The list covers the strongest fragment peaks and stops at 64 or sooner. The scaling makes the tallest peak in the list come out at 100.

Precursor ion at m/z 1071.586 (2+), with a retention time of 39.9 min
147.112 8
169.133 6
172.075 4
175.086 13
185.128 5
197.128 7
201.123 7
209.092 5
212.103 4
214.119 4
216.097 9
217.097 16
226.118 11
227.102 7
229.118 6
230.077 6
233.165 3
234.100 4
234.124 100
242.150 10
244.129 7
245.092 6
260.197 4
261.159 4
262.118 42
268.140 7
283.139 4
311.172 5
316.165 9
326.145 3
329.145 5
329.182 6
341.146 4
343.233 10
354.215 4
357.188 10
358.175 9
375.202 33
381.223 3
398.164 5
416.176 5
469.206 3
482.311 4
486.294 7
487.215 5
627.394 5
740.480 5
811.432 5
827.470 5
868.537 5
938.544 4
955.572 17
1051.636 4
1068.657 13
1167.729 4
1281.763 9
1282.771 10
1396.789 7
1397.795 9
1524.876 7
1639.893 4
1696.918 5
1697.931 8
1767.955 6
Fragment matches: a2 at 234.124, b2 at 262.118, b3 at 375.202, y8 at 955.572, y9 at 1068.657, y3 at 343.233, int(QI) at 242.150, y11 13C at 1282.771, b3-H2O at 357.188, b3-NH3 at 358.175, y11 at 1281.763, y12 13C at 1397.795, int(SQ) at 216.097, y15 13C at 1697.931, y1 at 147.112, y12 at 1396.789, y13 at 1524.876, int(IS) at 201.123, int(DK) at 244.129, int(PV) at 197.128, int(DN) at 230.077, int(PV-CO) at 169.133, y16 at 1767.955, int(ISQ) at 329.182, b2-NH3 at 245.092, y6 at 740.480, int(LA) at 185.128, y15 at 1696.918, int(DNV) at 329.145, y5 at 627.394, int(GDKD) at 416.176, y7 at 868.537, int(ISQ-H2O) at 311.172, int(FL) at 261.159, y14 at 1639.893, y10 at 1167.729, int(NV) at 214.119, y9-NH3 at 1051.636, y4-NH3 at 482.311, y8-NH3 at 938.544, int(FL-CO) at 233.165
Rank 1: NFLAGDKDNVISQIQRPVK (confidence 0.99)
Mods: none
Chemical formula: C94H156N28O29
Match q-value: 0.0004
Observed mass: 2141.157 Da
Residues whose order the peaks leave open: N1-F2, Q15-R16, P17-V18

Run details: The proteins were cleaved with trypsin. Precursors were fragmented using HCD.